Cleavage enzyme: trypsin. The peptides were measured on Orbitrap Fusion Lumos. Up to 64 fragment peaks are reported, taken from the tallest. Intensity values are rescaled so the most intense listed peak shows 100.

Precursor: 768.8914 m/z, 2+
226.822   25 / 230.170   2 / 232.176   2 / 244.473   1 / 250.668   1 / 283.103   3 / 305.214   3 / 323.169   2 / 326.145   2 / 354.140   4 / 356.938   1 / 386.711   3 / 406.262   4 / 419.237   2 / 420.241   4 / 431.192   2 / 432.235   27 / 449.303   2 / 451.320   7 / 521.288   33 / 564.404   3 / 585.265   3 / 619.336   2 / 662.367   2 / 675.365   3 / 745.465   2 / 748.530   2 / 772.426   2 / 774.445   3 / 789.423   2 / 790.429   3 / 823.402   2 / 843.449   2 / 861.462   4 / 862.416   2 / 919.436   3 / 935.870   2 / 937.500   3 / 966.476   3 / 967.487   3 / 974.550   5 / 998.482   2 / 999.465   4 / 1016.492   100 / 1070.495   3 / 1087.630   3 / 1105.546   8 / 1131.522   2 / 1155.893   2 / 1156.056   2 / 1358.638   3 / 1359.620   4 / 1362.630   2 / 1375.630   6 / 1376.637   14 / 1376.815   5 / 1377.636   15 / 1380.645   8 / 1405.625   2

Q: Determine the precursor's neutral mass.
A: Using (m/z − 1.00728) × 2, the mass is 1535.768 Da.

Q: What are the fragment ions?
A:
* 305.214 = whole tag
* 323.169 = int PGPA
* 406.262 = b1
* 431.192 = int PAFD
* 432.235 = y3
* 521.288 = b2
* 585.265 = int PGPAFD
* 675.365 = b4
* 772.426 = b5
* 843.449 = b6
* 862.416 = y7
* 919.436 = y8
* 998.482 = y9-H2O
* 999.465 = y9-NH3
* 1016.492 = y9
* 1105.546 = b8
* 1131.522 = y10

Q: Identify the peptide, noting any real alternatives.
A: [TMTpro]-TDPGPAFDWAR
How sure: 99%

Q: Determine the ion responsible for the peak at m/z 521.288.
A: m/z 521.288 is labelled b2, which refers to the first 2 residues (TD), charge 1+.

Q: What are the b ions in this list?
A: b1, b2, b4, b5, b6 and b8.

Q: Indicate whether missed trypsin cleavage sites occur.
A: Missed sites: 0.

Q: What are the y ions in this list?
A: y3, y7, y8, y9 and y10.